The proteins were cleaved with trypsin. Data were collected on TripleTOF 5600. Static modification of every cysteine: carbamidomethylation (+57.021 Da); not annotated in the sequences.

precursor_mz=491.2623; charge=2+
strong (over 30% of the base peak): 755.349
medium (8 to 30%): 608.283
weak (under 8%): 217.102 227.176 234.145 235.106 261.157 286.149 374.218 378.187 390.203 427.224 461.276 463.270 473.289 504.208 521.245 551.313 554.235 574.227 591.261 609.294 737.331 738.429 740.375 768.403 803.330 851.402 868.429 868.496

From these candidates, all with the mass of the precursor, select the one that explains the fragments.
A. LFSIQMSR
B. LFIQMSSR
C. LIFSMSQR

It is C, LIFSMSQR. Matched b and y ions by option: 4 for A, 3 for B and 7 for C.

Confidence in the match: firm
Explained peaks: 227.176 b2; 235.106 internal-FS; 261.157 internal-IF; 286.149 y2-NH3; 390.203 y3; 461.276 b4; 521.245 y4; 591.261 y5-NH3; 608.283 y5; 737.331 y6-H2O; 755.349 y6; 851.402 y7-NH3; 868.429 y7